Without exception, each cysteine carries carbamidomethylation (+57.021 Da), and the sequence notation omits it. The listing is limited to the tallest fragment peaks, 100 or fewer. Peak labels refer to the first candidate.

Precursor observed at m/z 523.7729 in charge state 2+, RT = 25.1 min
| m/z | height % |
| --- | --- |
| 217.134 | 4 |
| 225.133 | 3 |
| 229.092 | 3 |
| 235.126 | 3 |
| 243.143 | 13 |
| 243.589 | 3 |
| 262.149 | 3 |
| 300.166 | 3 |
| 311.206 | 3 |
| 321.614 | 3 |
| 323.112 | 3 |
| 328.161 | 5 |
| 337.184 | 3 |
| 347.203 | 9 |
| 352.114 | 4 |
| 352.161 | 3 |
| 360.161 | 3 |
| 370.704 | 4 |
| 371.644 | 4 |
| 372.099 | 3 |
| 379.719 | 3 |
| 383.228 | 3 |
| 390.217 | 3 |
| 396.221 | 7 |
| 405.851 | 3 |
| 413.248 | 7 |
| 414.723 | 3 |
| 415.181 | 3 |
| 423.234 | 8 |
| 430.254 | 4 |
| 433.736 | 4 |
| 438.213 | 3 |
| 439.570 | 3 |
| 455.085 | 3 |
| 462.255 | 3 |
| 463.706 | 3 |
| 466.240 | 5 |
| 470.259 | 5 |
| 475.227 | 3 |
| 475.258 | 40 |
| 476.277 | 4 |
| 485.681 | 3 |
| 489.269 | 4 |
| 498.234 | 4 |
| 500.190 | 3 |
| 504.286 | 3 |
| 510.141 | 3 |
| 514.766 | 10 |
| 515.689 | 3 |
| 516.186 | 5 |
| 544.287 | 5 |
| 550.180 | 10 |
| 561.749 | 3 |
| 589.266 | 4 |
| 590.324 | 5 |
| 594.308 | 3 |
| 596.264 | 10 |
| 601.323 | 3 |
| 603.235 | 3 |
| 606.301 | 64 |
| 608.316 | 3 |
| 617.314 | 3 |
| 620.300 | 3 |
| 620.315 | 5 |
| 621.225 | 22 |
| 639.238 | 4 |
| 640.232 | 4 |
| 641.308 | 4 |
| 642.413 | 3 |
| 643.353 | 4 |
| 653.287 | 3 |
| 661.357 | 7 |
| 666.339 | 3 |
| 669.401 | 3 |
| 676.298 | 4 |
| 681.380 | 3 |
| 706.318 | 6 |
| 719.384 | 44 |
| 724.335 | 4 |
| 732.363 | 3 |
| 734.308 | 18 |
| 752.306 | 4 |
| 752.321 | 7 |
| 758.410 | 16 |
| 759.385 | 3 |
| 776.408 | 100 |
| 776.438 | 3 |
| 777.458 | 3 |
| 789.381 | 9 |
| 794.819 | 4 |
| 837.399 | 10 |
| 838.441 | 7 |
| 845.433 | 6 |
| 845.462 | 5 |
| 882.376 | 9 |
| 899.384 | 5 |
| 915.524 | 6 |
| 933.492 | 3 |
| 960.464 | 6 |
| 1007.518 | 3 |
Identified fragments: 300.166 a5; 328.161 b5; 347.203 y3; 423.234 b6-H2O; 475.258 y5; 514.766 precursor-H2O++; 606.301 y6; 719.384 y7; 759.385 y8-NH3; 776.408 y8
Candidate: GGGVGLMGATAR
How sure: strong
Theoretical neutral mass: 1045.5339 Da
Matched intensity: 40%
Source protein: Cytokinin riboside 5'-monophosphate phosphoribohydrolase (CCNA_01372, A0A0H3C6D2)
Location: 47-58
Species: Caulobacter vibrioides

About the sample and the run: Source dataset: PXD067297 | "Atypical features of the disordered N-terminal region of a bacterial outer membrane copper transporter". The sample material stems from Caulobacter vibrioides NA1000. Recorded for this sample: strain: NA1000; medium: PYE. The digest was prepared with trypsin. Recorded on timsTOF Pro.